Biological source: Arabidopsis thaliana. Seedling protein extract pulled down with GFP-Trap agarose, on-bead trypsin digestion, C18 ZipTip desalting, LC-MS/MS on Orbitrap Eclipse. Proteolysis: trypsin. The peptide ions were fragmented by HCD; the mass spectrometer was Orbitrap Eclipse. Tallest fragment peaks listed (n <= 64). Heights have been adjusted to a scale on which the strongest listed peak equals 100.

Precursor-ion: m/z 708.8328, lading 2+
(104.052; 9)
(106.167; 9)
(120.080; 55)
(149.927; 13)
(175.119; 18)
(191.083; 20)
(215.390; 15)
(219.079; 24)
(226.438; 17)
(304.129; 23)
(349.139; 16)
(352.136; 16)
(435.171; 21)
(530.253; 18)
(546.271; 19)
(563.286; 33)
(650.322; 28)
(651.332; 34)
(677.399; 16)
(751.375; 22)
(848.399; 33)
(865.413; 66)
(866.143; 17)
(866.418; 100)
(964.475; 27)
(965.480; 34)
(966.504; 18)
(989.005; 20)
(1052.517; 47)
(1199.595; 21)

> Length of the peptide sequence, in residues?
It has 13 residues.

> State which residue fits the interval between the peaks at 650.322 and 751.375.
A residue mass of 101.048, that of threonine (T), matches the observed gap of 101.053.

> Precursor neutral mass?
From (m/z − 1.00728) × 2 we get 1415.651 Da.

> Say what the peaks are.
mz,ion
865.413,y8+
120.080,Imm-F
563.286,y5+
848.399,y8-NH3+
650.322,y6+
964.475,y9+
219.079,b2+
751.375,y7+
435.171,b4-H2O+
191.083,a2+
546.271,y5-NH3+
175.119,y1+
104.052,Imm-M

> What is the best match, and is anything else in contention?
MSFSVNTSPFSGR - 99%

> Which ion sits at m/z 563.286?
m/z 563.286 is labelled y5+, which refers to the last 5 residues (PFSGR), charge 1+.

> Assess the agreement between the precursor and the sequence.
Theory gives m/z 708.8325; the error is then +0.5 ppm.

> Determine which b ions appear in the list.
b2.

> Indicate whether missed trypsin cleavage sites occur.
None were missed.